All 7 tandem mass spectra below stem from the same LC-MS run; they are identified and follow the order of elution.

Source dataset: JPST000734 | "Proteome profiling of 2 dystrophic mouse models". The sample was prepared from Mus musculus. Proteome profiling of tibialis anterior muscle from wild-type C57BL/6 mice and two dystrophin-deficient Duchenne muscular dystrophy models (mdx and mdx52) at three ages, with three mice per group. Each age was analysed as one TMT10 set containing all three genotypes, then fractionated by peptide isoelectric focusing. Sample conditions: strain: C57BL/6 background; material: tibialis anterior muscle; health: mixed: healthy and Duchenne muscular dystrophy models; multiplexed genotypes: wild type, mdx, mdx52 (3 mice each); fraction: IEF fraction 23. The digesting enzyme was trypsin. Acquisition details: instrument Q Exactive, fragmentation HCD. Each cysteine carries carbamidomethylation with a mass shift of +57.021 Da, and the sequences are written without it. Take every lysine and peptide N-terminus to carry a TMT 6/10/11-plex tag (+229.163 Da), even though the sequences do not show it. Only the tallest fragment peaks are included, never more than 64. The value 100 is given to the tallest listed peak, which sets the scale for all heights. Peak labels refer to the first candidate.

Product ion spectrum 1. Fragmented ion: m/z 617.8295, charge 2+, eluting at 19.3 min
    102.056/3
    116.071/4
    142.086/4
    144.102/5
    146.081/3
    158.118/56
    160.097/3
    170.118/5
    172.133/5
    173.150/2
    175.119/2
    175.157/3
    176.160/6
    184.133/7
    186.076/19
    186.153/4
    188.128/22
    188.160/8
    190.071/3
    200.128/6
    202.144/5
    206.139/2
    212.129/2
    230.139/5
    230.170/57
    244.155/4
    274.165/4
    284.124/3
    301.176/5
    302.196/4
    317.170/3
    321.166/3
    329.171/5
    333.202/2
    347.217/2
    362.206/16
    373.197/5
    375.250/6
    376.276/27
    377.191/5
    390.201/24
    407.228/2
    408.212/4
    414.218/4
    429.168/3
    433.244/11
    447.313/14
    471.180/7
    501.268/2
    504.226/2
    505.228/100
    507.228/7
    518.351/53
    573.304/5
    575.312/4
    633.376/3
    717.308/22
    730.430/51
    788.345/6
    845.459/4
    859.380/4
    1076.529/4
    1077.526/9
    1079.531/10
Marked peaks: 230.17 (tag ion), 284.12 (int PDA), 362.21 (a1), 376.28 (y1), 390.20 (b1), 447.31 (y2), 505.23 (b2), 518.35 (y3), 633.38 (y4), 717.31 (b4), 730.43 (y5), 788.35 (b5), 845.46 (y6), 859.38 (b6)
First choice: CDPDAAK [99%]

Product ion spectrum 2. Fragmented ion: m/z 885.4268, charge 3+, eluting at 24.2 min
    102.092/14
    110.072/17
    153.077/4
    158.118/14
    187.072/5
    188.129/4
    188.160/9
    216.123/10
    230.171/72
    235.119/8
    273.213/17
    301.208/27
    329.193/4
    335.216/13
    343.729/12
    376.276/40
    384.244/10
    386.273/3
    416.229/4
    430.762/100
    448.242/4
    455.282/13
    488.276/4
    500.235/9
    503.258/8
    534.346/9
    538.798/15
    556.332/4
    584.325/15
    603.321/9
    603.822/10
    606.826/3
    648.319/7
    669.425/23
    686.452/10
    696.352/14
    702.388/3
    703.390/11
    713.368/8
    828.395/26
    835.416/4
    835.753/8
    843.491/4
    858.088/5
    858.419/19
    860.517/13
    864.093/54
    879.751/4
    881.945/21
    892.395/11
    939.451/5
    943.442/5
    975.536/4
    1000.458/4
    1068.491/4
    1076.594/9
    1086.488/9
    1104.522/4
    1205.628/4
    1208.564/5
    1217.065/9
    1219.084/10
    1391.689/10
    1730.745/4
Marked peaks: 187.07 (int GE), 230.17 (tag ion), 273.21 (a1), 301.21 (b1), 335.22 (y4-NH3 2+), 343.73 (y4 2+), 376.28 (y1), 384.24 (b2-CH4SO), 430.76 (y6 2+), 448.24 (b2), 455.28 (b3-CH4SO), 488.28 (y7 2+), 538.80 (y8 2+), 584.33 (b4-CH4SO), 603.32 (y9 2+), 603.82 (y9 2+ M+1), 648.32 (b4), 669.43 (y4-NH3), 686.45 (y4), 696.35 (y11 2+), 713.37 (b5-CH4SO), 828.40 (b6-CH4SO), 843.49 (y6-NH3), 860.52 (y6), 864.09 (parent-CH4SO 3+), 879.75 (parent-NH3 3+), 881.95 (y15 2+), 892.40 (b6), 939.45 (y16 2+), 975.54 (y7), 1068.49 (y18 2+), 1076.59 (y8), 1086.49 (b9-CH4SO), 1205.63 (y9), 1391.69 (y11), 1730.75 (b15-CH4SO)
First choice: AM(ox)AEEDNGSIGEETDSSPGRK [99%]

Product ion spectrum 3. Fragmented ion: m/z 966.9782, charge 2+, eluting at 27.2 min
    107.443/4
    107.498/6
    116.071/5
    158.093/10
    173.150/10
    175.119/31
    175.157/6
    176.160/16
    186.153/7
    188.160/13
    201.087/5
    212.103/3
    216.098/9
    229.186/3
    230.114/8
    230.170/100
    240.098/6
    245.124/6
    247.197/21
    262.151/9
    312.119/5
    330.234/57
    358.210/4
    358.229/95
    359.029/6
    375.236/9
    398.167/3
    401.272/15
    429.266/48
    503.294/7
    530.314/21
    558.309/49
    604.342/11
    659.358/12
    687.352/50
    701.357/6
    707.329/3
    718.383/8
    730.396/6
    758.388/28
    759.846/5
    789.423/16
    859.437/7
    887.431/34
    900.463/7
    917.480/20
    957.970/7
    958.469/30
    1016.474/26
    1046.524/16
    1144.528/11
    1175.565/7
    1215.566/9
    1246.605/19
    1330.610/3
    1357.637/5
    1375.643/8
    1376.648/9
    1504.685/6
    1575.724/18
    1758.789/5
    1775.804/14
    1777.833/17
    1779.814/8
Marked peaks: 158.09 (y1-NH3), 175.12 (y1), 201.09 (int AE), 212.10 (int TQ-H2O), 216.10 (int NT), 230.11 (int TQ), 230.17 (tag ion), 245.12 (y2-NH3), 262.15 (y2), 330.23 (a1), 358.21 (y3-NH3), 358.23 (b1), 375.24 (y3), 401.27 (a2), 429.27 (b2), 503.29 (y4), 530.31 (a3), 558.31 (b3), 604.34 (y5), 659.36 (a4), 687.35 (b4), 701.36 (y6-NH3), 718.38 (y6), 730.40 (a5), 758.39 (b5), 789.42 (y7), 859.44 (a6), 887.43 (b6), 917.48 (y8), 957.97 (parent-H2O 2+), 958.47 (parent-NH3 2+), 1016.47 (b7), 1046.52 (y9), 1144.53 (b8), 1175.57 (y10), 1215.57 (b9), 1246.61 (y11), 1357.64 (y12-H2O), 1375.64 (y12), 1376.65 (y12 M+1), 1504.69 (y13), 1575.72 (y14)
First choice: QAEEAEEQANTQLSR [99%]

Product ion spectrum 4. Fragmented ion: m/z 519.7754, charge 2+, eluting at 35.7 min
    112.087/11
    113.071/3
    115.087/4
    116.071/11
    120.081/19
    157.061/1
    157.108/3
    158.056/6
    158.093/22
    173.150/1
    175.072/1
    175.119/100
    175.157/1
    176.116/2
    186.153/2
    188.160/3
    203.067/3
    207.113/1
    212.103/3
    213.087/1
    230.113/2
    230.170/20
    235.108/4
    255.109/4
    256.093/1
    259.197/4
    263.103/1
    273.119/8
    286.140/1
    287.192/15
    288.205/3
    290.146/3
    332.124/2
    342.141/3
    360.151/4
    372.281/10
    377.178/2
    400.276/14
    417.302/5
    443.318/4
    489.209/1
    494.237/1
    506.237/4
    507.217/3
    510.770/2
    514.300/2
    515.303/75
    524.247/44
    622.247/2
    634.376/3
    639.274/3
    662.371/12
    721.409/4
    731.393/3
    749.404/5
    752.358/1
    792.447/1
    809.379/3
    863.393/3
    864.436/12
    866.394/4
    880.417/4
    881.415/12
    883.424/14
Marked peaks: 112.09 (immonium R-NH3), 120.08 (immonium F), 157.11 (y1-H2O), 158.09 (y1-NH3), 175.07 (int SD-CO), 175.12 (y1), 203.07 (int SD), 207.11 (int FS-CO), 230.17 (tag ion), 235.11 (int FS), 259.20 (a1), 263.10 (int DF), 273.12 (y2-NH3), 287.19 (b1), 290.15 (y2), 360.15 (y3-NH3), 372.28 (a2), 377.18 (y3), 400.28 (b2), 506.24 (y4-H2O), 507.22 (y4-NH3), 510.77 (parent-H2O 2+), 515.30 (b3), 524.25 (y4), 622.25 (y5-NH3), 634.38 (a4), 639.27 (y5), 662.37 (b4), 721.41 (a5), 731.39 (b5-H2O), 749.40 (b5), 752.36 (y6), 864.44 (b6)
First choice: GLDFSDR [99%]

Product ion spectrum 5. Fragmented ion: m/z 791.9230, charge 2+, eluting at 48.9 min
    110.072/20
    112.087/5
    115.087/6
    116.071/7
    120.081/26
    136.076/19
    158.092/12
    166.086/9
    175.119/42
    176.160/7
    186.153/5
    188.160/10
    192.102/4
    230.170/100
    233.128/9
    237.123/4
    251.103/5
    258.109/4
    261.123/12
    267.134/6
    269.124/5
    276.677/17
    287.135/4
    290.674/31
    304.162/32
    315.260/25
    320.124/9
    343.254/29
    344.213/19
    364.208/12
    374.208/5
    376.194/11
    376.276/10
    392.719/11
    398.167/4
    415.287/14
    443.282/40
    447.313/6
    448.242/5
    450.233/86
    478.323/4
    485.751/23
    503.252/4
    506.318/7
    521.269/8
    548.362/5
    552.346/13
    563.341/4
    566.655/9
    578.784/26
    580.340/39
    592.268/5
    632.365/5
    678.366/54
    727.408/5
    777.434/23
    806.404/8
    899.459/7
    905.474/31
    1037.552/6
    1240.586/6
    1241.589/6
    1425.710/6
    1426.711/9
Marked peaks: 112.09 (immonium R-NH3), 136.08 (immonium Y), 158.09 (y1-NH3), 175.12 (y1), 230.17 (tag ion), 287.14 (y2-NH3), 304.16 (y2), 315.26 (a1), 343.25 (b1), 374.21 (int PYI), 478.32 (a2), 503.25 (int PYIE), 506.32 (b2), 563.34 (b3), 678.37 (b4), 777.43 (b5), 806.40 (y6), 905.47 (y7), 1037.55 (b7), 1240.59 (y10), 1241.59 (y10 M+1)
First choice: LYGDVPYIEER [99%]

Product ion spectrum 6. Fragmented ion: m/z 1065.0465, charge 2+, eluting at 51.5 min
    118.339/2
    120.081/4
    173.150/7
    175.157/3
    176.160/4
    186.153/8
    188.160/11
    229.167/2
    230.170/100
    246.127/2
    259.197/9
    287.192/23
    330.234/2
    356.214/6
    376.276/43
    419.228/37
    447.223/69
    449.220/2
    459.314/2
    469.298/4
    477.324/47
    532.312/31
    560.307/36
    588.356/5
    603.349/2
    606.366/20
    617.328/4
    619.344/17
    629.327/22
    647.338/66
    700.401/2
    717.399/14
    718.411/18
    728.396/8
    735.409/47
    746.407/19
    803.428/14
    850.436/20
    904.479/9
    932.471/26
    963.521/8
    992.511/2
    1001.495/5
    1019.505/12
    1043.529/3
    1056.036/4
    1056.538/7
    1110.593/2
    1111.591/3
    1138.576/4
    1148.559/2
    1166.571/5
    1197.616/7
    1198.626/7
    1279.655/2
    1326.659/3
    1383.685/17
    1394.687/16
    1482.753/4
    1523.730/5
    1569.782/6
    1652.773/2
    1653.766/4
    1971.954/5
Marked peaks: 120.08 (immonium F), 230.17 (tag ion), 259.20 (a1), 287.19 (b1), 376.28 (y1), 419.23 (a2), 447.22 (b2), 459.31 (y2-H2O), 477.32 (y2), 532.31 (a3), 560.31 (b3), 588.36 (y3-H2O), 606.37 (y3), 619.34 (a4), 629.33 (b4-H2O), 647.34 (b4), 717.40 (y4-H2O), 718.41 (a5), 728.40 (b5-H2O), 735.41 (y4), 746.41 (b5), 803.43 (b6), 850.44 (y5), 904.48 (a7), 932.47 (b7), 963.52 (y6), 1001.50 (b8-H2O), 1019.51 (b8), 1056.04 (parent-H2O 2+), 1056.54 (parent-NH3 2+), 1110.59 (y7), 1138.58 (a9), 1148.56 (b9-H2O), 1166.57 (b9), 1197.62 (y8), 1198.63 (y8 M+1), 1279.66 (b10), 1326.66 (y9), 1383.69 (y10), 1394.69 (b11), 1482.75 (y11), 1523.73 (b12), 1569.78 (y12), 1652.77 (b13), 1653.77 (b13 M+1)
First choice: GCLSVGESFLDEETK [99%]

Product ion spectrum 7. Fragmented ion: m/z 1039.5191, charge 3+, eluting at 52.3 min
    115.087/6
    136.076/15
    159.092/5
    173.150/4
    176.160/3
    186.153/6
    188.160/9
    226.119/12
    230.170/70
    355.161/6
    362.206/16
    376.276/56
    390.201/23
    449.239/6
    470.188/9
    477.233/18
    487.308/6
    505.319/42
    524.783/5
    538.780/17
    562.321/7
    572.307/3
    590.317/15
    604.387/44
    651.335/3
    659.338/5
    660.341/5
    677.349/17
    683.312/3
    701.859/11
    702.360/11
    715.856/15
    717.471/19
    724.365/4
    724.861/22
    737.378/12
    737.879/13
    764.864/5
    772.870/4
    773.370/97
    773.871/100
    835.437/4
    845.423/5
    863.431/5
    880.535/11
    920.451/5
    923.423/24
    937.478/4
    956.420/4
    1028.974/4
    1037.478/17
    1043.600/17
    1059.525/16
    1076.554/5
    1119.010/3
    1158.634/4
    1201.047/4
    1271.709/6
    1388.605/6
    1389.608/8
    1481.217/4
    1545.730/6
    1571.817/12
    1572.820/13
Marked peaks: 136.08 (immonium Y), 159.09 (immonium W), 226.12 (int PQ), 230.17 (tag ion), 355.16 (int PQE), 362.21 (a1), 376.28 (y1), 390.20 (b1), 449.24 (a2), 470.19 (int PQED), 477.23 (b2), 487.31 (y2-H2O), 505.32 (y2), 538.78 (b7 2+), 562.32 (a3), 572.31 (b3-H2O), 590.32 (b3), 604.39 (y3), 651.34 (b9 2+), 659.34 (b4-H2O), 677.35 (b4), 715.86 (b10 2+), 717.47 (y4), 764.86 (b11-NH3 2+), 773.37 (b11 2+), 773.87 (b11 2+ M+1), 835.44 (a5), 845.42 (b5-H2O), 863.43 (b5), 880.54 (y5), 920.45 (b6), 923.42 (b15 2+), 1028.97 (b17-NH3 2+), 1037.48 (b17 2+), 1043.60 (y6), 1059.53 (b7-NH3), 1076.55 (b7), 1119.01 (b18 2+), 1158.63 (y7), 1271.71 (y8), 1545.73 (b11), 1571.82 (y12), 1572.82 (y12 M+1)
First choice: CSLSWGRPQEDGGADIDYYIVEK [99%]